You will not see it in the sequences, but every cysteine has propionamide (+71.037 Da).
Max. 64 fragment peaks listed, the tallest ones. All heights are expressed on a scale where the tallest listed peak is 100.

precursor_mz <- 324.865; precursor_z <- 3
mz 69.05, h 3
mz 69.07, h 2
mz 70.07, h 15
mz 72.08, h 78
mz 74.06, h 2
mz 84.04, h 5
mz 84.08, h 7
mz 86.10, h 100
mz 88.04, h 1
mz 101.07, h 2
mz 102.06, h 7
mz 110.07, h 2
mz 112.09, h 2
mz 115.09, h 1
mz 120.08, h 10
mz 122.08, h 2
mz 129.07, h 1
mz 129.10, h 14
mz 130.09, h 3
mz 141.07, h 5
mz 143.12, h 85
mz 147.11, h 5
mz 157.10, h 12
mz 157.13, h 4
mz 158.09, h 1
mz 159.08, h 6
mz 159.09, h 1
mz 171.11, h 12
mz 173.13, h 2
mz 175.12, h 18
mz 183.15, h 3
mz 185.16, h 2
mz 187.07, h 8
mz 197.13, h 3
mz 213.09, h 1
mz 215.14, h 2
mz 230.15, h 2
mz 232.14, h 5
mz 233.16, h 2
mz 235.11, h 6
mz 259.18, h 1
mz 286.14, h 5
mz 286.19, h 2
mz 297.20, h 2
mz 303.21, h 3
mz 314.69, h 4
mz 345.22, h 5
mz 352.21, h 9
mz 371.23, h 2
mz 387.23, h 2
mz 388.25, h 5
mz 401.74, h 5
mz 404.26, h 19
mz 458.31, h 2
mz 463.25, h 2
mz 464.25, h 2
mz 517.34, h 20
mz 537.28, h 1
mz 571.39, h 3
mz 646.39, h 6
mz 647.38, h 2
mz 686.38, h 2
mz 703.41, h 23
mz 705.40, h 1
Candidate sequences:
1. GLVGEITKR (firm, 99%)
Mods: none; Formula: C42H77N13O13; Calculated mass: 971.5764 Da
Peak labels: 72.08 Imm-V | 74.06 Imm-T | 84.04 Imm-E-H2O | 84.08 Imm-K-NH3 | 86.10 Imm-L/I | 102.06 Imm-E | 112.09 Imm-R-NH3 | 129.10 int. VG-CO | 143.12 a2+ | 157.10 int. VG | 158.09 y1-NH3+ | 159.08 int. GE-CO | 171.11 b2+ | 175.12 y1+ | 187.07 int. GE | 197.13 int. IT-H2O | 215.14 int. IT | 230.15 int. TK | 259.18 y4++ | 286.14 int. VGE | 286.19 y2-NH3+ | 303.21 y2+ | 314.69 y5-H2O++ | 352.21 y6++ | 387.23 y3-NH3+ | 401.74 y7++ | 404.26 y3+ | 517.34 y4+ | 646.39 y5+ | 686.38 y6-NH3+ | 703.41 y6+

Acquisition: Conditions of this sample: method: Q Exactive HF. Peptides were produced with trypsin as the protease. The technique used to fragment the peptides was HCD.